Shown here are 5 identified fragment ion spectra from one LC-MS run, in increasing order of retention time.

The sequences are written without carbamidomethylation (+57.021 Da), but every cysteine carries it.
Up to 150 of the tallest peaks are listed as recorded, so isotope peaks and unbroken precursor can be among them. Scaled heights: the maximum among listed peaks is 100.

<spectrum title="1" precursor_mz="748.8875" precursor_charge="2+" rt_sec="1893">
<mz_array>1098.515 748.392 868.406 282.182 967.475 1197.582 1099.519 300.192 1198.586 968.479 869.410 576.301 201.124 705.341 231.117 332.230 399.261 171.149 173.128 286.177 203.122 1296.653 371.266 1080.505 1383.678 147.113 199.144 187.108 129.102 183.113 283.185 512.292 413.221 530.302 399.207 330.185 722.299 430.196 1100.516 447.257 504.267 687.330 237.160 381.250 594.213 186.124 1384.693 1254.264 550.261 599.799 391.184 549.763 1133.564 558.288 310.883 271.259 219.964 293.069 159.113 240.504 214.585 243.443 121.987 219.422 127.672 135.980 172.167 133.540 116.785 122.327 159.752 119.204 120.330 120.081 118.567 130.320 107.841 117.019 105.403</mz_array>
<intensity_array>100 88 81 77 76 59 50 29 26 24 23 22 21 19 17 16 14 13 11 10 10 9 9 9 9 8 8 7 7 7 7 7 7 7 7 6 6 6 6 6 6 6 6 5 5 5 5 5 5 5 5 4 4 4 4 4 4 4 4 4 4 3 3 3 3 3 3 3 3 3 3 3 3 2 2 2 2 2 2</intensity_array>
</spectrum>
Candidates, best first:
* LSVVMVYEEDGKK (confidence 99%)
Labelled peaks: 147.11 [y1 +K] | 332.23 [y3 +GK] | 447.26 [y4 +D] | 576.30 [y5 +E] | 705.34 [y6 +E] | 868.41 [y7 +Y] | 967.48 [y8 +V] | 1098.52 [y9 +M] | 549.76 [y9++] | 1197.58 [y10 +V] | 1296.65 [y11 +V] | 1383.68 [y12 +S] | 201.12 [b2 +LS] | 300.19 [b3 +V] | 399.26 [b4 +V] | 530.30 [b5 +M] | 129.10 [y1-H2O] | 558.29 [y5-H2O] | 687.33 [y6-H2O] | 1080.51 [y9-H2O] | 183.11 [b2-H2O] | 282.18 [b3-H2O] | 381.25 [b4-H2O] | 512.29 [b5-H2O] | 173.13 [a2] | 371.27 [a4] | 159.11 [int SV-CO] | 171.15 [int VV-CO] | 186.12 [int GK] | 187.11 [int SV] | 199.14 [int VV] | 203.12 [int VM-CO] | 231.12 [int VM] | 286.18 [int SVV] | 330.19 [int VVM] | 430.20 [int EDGK] | 283.19 [b3-H2O isotope] | 550.26 [y9++ isotope] | 869.41 [y7 isotope] | 968.48 [y8 isotope] | 1099.52 [y9 isotope] | 1100.52 [y9 2nd isotope] | 1198.59 [y10 isotope] | 1384.69 [y12 isotope]

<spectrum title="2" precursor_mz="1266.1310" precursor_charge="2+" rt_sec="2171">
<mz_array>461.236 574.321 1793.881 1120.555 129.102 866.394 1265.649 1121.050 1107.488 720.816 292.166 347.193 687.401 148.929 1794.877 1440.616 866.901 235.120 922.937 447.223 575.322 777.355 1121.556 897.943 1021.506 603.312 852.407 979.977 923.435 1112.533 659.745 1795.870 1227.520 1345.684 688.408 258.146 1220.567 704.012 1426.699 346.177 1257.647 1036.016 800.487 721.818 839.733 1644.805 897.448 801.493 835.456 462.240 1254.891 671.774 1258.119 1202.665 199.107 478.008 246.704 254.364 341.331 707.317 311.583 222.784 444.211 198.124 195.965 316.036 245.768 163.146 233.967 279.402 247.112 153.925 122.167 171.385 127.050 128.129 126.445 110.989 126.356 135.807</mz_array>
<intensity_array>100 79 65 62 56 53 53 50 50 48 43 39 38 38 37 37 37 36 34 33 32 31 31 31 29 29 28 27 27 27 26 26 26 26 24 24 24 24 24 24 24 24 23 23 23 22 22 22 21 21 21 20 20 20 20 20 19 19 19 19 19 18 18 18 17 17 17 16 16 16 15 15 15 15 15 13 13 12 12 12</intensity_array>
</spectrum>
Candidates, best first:
* YKPTFTPHVDCGDNVIIINAEK (confidence 90%)
Labelled peaks: 347.19 [y3 +AEK] | 461.24 [y4 +N] | 574.32 [y5 +I] | 687.40 [y6 +I] | 800.49 [y7 +I] | 1345.68 [y12] | 1793.88 [y16] | 897.45 [y16++] | 1021.51 [y18++ +FT] | 1120.56 [y20++ +PT] | 292.17 [b2 +YK] | 866.39 [b15++] | 922.94 [b16++ +I] | 1036.02 [b18++ +II] | 129.10 [y1-H2O] | 258.15 [y2-H2O] | 444.21 [y4-NH3] | 346.18 [int PTF] | 447.22 [int PTFT] | 462.24 [y4 isotope] | 575.32 [y5 isotope] | 688.41 [y6 isotope] | 801.49 [y7 isotope] | 866.90 [b15++ isotope] | 897.94 [y16++ isotope] | 923.44 [b16++ isotope] | 1121.05 [y20++ isotope] | 1121.56 [y20++ 2nd isotope] | 1794.88 [y16 isotope] | 1795.87 [y16 2nd isotope]

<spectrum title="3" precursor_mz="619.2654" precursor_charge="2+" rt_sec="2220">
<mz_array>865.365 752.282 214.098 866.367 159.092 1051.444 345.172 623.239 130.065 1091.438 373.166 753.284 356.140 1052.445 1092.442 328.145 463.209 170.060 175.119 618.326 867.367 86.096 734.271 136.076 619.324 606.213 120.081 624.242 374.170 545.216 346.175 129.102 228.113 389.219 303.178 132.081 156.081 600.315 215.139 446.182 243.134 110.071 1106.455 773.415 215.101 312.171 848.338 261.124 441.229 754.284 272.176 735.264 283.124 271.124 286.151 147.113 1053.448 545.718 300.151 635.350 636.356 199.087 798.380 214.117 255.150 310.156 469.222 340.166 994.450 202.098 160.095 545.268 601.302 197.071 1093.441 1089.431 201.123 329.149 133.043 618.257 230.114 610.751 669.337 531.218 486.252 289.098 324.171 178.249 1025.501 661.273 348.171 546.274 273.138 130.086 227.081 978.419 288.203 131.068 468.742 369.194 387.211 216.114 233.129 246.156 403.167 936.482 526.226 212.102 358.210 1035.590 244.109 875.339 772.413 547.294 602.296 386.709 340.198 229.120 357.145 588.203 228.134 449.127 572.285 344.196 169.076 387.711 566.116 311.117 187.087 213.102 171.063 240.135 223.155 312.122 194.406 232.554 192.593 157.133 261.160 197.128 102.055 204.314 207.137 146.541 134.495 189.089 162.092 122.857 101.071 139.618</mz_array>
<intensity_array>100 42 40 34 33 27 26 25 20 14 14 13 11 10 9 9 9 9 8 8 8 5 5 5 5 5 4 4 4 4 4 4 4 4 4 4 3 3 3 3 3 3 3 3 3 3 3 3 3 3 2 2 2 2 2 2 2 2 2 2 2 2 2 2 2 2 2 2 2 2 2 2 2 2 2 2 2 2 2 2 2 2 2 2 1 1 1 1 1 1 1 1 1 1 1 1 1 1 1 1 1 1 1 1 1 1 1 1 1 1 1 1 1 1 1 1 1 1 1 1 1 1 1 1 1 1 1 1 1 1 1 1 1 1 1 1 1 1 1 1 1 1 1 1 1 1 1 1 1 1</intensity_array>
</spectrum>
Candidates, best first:
* WWLECCQR (confidence 99%)
Labelled peaks: 175.12 [y1 +R] | 303.18 [y2 +Q] | 463.21 [y3 +C] | 623.24 [y4 +C] | 752.28 [y5 +E] | 865.37 [y6 +L] | 1051.44 [y7 +W] | 526.23 [y7++] | 373.17 [b2 +WW] | 486.25 [b3 +L] | 286.15 [y2-NH3] | 446.18 [y3-NH3] | 606.21 [y4-NH3] | 734.27 [y5-H2O] | 848.34 [y6-NH3] | 345.17 [a2] | 610.75 [precursor-NH3++] | 215.14 [int LE-CO] | 243.13 [int LE] | 289.10 [int CQ] | 403.17 [int LEC] | 449.13 [int CCQ] | 86.10 [imm. L/I] | 101.07 [imm. Q] | 102.06 [imm. E] | 133.04 [imm. C(cam)] | 159.09 [imm. W] | 160.10 [imm. W isotope] | 346.18 [a2 isotope] | 374.17 [b2 isotope] | 624.24 [y4 isotope] | 753.28 [y5 isotope] | 754.28 [y5 2nd isotope] | 866.37 [y6 isotope] | 867.37 [y6 2nd isotope] | 1052.45 [y7 isotope] | 1053.45 [y7 2nd isotope]

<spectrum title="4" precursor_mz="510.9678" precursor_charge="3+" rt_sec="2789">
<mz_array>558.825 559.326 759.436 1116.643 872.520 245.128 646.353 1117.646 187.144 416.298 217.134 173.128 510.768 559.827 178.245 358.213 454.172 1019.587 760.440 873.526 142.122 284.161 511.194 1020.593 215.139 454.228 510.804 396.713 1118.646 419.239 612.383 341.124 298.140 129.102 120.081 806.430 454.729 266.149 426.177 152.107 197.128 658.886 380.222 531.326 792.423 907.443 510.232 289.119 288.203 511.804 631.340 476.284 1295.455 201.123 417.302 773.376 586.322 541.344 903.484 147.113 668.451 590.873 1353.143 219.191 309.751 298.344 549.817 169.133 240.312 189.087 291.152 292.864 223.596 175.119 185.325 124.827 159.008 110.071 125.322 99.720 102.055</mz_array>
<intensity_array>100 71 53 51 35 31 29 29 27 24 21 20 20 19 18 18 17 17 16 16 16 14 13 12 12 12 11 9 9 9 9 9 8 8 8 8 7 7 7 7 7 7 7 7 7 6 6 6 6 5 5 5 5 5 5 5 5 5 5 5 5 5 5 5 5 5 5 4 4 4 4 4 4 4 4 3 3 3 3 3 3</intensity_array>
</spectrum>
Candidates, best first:
* LTSIPFILDDLRK (confidence 99%)
Labelled peaks: 147.11 [y1 +K] | 416.30 [y3 +LR] | 531.33 [y4 +D] | 646.35 [y5 +D] | 759.44 [y6 +L] | 380.22 [y6++] | 872.52 [y7 +I] | 1019.59 [y8 +F] | 1116.64 [y9 +P] | 558.83 [y9++] | 658.89 [y11++ +SI] | 215.14 [b2 +LT] | 129.10 [y1-H2O] | 549.82 [y9-H2O++] | 197.13 [b2-H2O] | 284.16 [b3-H2O] | 187.14 [a2] | 173.13 [int SI-CO] | 189.09 [int TS] | 201.12 [int SI] | 217.13 [int PF-CO] | 245.13 [int PF] | 358.21 [int IPF] | 586.32 [int PFILD] | 120.08 [imm. F] | 417.30 [y3 isotope] | 559.33 [y9++ isotope] | 559.83 [y9++ 2nd isotope] | 760.44 [y6 isotope] | 873.53 [y7 isotope] | 1020.59 [y8 isotope] | 1117.65 [y9 isotope] | 1118.65 [y9 2nd isotope]

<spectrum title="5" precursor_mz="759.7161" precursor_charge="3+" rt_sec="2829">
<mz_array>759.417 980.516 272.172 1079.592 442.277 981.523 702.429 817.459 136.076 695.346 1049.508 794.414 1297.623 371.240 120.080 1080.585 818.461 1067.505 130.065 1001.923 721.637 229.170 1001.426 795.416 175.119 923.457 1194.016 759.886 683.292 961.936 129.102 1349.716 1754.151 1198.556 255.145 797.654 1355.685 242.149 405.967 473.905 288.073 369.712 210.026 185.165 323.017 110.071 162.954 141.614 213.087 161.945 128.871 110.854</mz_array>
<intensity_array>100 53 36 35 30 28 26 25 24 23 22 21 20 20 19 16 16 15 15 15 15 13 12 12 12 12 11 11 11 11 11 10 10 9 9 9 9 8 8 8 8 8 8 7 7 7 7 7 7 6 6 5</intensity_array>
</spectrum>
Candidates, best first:
* THLTANGVEGSMVYDFLAVPR (confidence 99%)
Labelled peaks: 175.12 [y1 +R] | 272.17 [y2 +P] | 371.24 [y3 +V] | 442.28 [y4 +A] | 702.43 [y6 +FL] | 817.46 [y7 +D] | 980.52 [y8 +Y] | 1079.59 [y9 +V] | 695.35 [b7] | 794.41 [b8 +V] | 923.46 [b9 +E] | 1067.51 [b11 +GS] | 1198.56 [b12 +M] | 1297.62 [b13 +V] | 255.15 [y2-NH3] | 1049.51 [b11-H2O] | 110.07 [imm. H] | 120.08 [imm. F] | 136.08 [imm. Y] | 795.42 [b8 isotope] | 818.46 [y7 isotope] | 981.52 [y8 isotope]

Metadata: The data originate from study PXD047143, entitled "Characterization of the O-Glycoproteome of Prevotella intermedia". The specimen is from Prevotella intermedia ATCC 25611 = DSM 20706. Conditions of this sample: strain: ATCC 25611. Enzyme: trypsin. The instrument was Orbitrap Fusion Lumos.